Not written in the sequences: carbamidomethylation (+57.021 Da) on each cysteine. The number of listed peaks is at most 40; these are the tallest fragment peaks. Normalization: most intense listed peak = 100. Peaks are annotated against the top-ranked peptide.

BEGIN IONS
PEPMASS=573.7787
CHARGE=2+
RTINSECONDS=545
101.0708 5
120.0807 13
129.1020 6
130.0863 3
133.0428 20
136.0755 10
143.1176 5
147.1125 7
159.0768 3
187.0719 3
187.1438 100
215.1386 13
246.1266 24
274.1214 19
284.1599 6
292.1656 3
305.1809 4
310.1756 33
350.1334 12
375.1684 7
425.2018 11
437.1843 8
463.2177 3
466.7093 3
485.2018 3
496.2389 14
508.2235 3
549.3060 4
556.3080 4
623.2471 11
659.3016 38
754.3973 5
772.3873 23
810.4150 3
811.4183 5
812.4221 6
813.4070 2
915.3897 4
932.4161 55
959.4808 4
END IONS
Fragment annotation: 147.1125 (y1 +K), 310.1756 (y2 +Y), 425.2018 (y3 +D), 496.2389 (y4 +A), 659.3016 (y5 +Y), 772.3873 (y6 +I), 932.4161 (y7 +C), 466.7093 (y7(2+)), 215.1386 (b2 +TL), 375.1684 (b3 +C), 129.1020 (y1-H2O), 130.0863 (y1-NH3), 292.1656 (y2-H2O), 915.3897 (y7-NH3), 187.1438 (a2), 159.0768 (internal AD-CO), 187.0719 (internal AD), 246.1266 (internal LC-CO), 274.1214 (internal LC), 350.1334 (internal YAD), 437.1843 (internal CIY), 463.2177 (internal IYAD), 508.2235 (internal CIYA), 133.0428 (Imm-C(cam)), 136.0755 (Imm-Y)
Best candidate: TLCIYADYK 99%
Mods: only the fixed ones; Elemental formula: C52H79N11O16S; Error: +0.1 ppm; Intensity explained: 84%; Cleavages seen: 7 of 8; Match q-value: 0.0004; Observed mass: 1145.543 Da

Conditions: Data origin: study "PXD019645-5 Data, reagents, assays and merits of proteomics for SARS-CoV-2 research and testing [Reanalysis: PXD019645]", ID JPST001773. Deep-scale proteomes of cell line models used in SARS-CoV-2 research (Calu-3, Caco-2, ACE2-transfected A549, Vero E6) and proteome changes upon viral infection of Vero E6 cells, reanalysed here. Enzyme: trypsin. Acquired on Orbitrap Fusion Lumos.